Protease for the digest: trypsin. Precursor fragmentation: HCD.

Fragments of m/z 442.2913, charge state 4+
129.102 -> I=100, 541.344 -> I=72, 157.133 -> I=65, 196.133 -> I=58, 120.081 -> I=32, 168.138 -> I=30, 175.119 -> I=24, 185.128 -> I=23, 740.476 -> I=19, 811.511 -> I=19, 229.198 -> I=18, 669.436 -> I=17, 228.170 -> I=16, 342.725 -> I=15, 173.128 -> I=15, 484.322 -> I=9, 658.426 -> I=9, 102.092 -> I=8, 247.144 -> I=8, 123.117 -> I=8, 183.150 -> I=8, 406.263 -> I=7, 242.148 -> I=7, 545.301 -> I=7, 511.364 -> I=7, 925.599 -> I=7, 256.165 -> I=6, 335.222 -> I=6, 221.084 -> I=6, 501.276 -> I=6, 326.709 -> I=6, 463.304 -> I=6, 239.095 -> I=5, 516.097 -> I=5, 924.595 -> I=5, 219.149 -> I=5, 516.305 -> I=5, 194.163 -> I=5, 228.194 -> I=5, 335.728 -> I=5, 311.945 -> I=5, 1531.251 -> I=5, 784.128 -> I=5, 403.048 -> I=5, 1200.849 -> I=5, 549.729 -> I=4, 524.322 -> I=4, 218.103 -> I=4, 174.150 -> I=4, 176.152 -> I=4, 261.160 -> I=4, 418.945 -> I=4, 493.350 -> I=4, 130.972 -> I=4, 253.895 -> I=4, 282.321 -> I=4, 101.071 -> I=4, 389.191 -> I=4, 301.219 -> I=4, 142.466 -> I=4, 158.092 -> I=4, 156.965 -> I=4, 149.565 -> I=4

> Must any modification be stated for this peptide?
No modification to report.

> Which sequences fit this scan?
1) AIVKVFLALAAKGPVLR, secure

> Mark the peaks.
120.08,imm(F)
157.13,a2
158.09,y1-NH3
175.12,y1
185.13,b2
219.15,internal-VF-CO
228.17,internal-VK
247.14,internal-VF
256.17,internal-ALA
261.16,internal-FL
326.71,y6-NH3++
335.22,y6++
406.26,y8++
484.32,y4
493.35,b5-H2O
511.36,b5
524.32,y5-NH3
541.34,y5
658.43,b6
669.44,y6
740.48,y7
811.51,y8
924.60,y9

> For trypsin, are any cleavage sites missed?
The peptide has 2, after K4 and K12.

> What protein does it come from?
DNA-dependent protein kinase catalytic subunit (PRKDC, P78527), residues 460 to 476.

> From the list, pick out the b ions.
b2, b5 and b6.